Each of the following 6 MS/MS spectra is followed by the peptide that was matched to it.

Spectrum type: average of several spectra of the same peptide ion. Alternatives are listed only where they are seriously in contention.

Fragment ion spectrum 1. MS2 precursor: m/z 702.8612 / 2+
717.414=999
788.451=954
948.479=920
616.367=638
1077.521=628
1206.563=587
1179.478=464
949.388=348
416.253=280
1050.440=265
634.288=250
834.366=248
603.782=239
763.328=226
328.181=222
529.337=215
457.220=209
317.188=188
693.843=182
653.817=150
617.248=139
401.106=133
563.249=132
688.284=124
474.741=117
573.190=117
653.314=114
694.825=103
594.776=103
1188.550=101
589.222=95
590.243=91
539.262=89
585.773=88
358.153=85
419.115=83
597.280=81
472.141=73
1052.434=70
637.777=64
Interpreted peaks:
* 717.41 = y7+
* 788.45 = y8+
* 948.48 = y9+
* 616.37 = y6+
* 1077.52 = y10+
* 1206.56 = y11+
* 416.25 = y4+
* 603.78 = y11++
* 328.18 = b3+
* 529.34 = y5+
* 457.22 = b4+
* 317.19 = y3+
* 693.84 = p-H2O++
* 653.82 = y12++ isotope
* 617.25 = b5+
* 401.11 = int EEC(+57.02)-H2O
* 688.28 = b6+
* 474.74 = y9++
* 653.31 = y12++
* 594.78 = y11-H2O++
* 1188.55 = y11-H2O+
* 539.26 = y10++
* 358.15 = int VEE
* 419.12 = int EEC(+57.02)
Hits:
#1 VVEEC(+57.02)ATSLVAAR (99%)
Molecular formula: C58H101N17O21S
Share of listed intensity explained: 73%
Bonds covered: 10 of 12

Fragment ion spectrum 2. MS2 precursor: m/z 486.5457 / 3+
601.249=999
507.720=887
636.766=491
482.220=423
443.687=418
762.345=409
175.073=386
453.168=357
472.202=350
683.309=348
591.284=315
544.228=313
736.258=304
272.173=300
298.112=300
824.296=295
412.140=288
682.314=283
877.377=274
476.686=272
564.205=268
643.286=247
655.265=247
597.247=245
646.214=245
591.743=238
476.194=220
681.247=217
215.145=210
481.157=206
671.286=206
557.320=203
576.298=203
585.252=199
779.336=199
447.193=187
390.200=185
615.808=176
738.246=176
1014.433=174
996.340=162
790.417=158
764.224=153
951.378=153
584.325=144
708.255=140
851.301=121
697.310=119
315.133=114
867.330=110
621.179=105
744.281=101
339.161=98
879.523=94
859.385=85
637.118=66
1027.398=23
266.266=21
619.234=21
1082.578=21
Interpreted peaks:
* 507.72 = y9++
* 762.35 = y7+
* 591.28 = y5+
* 877.38 = y8+
* 1014.43 = y9+
* 867.33 = b8+
Hits:
#1 WADAHDGNMPSTR (90%)
Molecular formula: C60H88N20O21S
Share of listed intensity explained: 15%
Bonds covered: 4 of 12

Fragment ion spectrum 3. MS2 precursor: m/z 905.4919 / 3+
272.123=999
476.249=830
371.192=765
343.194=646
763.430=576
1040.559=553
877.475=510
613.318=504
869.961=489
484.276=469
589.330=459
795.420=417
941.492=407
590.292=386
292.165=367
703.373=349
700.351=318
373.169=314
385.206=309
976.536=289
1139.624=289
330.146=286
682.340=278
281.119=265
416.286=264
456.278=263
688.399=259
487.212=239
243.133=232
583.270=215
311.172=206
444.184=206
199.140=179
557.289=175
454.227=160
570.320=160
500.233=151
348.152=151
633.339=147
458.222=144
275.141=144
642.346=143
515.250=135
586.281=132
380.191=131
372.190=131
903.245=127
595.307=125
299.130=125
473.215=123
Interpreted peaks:
* 272.12 = b3+
* 476.25 = int PSYK
* 371.19 = b4+
* 343.19 = a4+
* 763.43 = y7+
* 1040.56 = b10+
* 877.48 = y8+
* 613.32 = b6+
* 484.28 = b5+
* 589.33 = int PSYKI
* 795.42 = b8-H2O+
* 941.49 = b9+
* 292.17 = int YK
* 700.35 = b7+
* 373.17 = int SGLD
* 385.21 = int GDVI
* 976.54 = y9+
* 1139.62 = b11+
* 330.15 = int PSY-H2O
* 682.34 = b7-H2O+
* 281.12 = int NPS-H2O
* 416.29 = y4+
* 456.28 = a5+
* 688.40 = int PSYKIV
* 243.13 = int IE
* 311.17 = int VNP
* 199.14 = int VV
* 348.15 = int PSY
* 458.22 = int ESIQ
* 372.19 = b4+ isotope
* 595.31 = b6-H2O+
* 299.13 = int NPS
Hits:
#1 VGDVIESIQVVSGLDNLVNPSYKIVG (90%)
Molecular formula: C121H200N30O40
Share of listed intensity explained: 77%
Bonds covered: 12 of 25

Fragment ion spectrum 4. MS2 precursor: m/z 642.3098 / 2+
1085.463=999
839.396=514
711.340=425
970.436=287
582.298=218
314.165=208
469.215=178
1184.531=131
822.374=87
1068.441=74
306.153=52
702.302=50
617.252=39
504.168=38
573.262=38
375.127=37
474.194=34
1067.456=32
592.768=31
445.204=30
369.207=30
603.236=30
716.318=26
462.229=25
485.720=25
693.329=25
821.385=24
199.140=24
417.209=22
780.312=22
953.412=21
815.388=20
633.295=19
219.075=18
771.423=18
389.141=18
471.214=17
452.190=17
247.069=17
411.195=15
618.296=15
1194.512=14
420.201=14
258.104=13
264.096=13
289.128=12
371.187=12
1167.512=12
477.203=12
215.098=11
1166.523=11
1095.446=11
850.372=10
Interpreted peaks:
* 1085.46 = y8+
* 839.40 = y6+
* 711.34 = y5+
* 970.44 = y7+
* 582.30 = y4+
* 314.17 = b3+
* 469.22 = y3+
* 1184.53 = y9+
* 822.37 = y6-NH3+
* 1068.44 = y8-NH3+
* 306.15 = y2+
* 702.30 = b6+
* 504.17 = int DMQE
* 573.26 = b5+
* 375.13 = int DMQ
* 474.19 = int VDMQ
* 1067.46 = y8-H2O+
* 592.77 = y9++
* 445.20 = b4+
* 485.72 = y7++
* 693.33 = y5-H2O+
* 821.39 = y6-H2O+
* 199.14 = b2+
* 417.21 = a4+
* 953.41 = y7-NH3+
* 815.39 = b7+
* 633.30 = p-H2O++
* 219.08 = int DM-CO
* 389.14 = int MQE
* 452.19 = y3-NH3+
* 247.07 = int DM
* 411.20 = y6-H2O++
* 420.20 = y6++
* 258.10 = int QE
* 289.13 = y2-NH3+
* 371.19 = int QEL
* 1167.51 = y9-NH3+
* 477.20 = y7-NH3++
* 215.10 = int VD
* 1166.52 = y9-H2O+
Hits:
#1 VVDMQELYMR (99%)
Molecular formula: C55H90N14O17S2
Share of listed intensity explained: 93%
Bonds covered: 8 of 9

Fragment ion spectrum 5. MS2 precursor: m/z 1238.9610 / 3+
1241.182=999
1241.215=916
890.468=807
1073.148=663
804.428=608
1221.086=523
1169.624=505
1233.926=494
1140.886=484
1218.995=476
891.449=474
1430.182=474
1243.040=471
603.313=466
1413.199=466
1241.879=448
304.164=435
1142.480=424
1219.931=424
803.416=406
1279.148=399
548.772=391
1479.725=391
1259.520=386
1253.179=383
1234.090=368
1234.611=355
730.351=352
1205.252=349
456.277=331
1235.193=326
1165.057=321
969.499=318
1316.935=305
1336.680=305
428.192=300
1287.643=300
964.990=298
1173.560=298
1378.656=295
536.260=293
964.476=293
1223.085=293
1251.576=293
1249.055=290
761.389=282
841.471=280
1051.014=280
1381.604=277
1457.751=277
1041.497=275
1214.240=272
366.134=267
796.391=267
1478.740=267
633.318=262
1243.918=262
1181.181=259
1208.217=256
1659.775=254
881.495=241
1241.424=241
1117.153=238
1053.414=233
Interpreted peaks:
* 890.47 = y8+
* 1221.09 = b23++
* 1169.62 = b12+
* 603.31 = b6+
* 1413.20 = b27++
* 304.16 = y2+
* 803.42 = y7+
* 1479.73 = b15+ isotope
* 456.28 = b5+
* 1378.66 = y25++
* 1041.50 = b20-H2O++
* 1478.74 = b15+
* 633.32 = y5+
Hits:
#1 VVVTGM(+15.99)GVVTPLGHDPDVFYNNLLDGVSGISEIER (90%)
Molecular formula: C164H260N42O54S
Share of listed intensity explained: 22%
Bonds covered: 10 of 34

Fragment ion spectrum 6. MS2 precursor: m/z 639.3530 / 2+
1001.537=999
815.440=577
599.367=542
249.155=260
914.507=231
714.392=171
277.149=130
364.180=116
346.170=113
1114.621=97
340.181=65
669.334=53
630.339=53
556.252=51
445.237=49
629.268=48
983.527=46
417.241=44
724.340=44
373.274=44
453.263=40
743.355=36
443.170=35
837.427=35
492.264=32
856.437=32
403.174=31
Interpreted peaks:
* 1001.54 = y9+
* 815.44 = y7+
* 599.37 = y5+
* 249.16 = a2+
* 914.51 = y8+
* 714.39 = y6+
* 277.15 = b2+
* 364.18 = b3+
* 346.17 = b3-H2O+
* 1114.62 = y10+
* 340.18 = int PEL
* 630.34 = p-H2O++
* 445.24 = b4-H2O+
* 983.53 = y9-H2O+
* 373.27 = y3+
* 453.26 = int PELL
* 443.17 = int TDPE
* 492.26 = y9-H2O++
* 403.17 = int SVTD
Hits:
#1 YLSVTDPELLK (99%)
Molecular formula: C59H96N12O19
Share of listed intensity explained: 91%
Bonds covered: 7 of 10

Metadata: The material is from Zea mays. Acquired with CID fragmentation.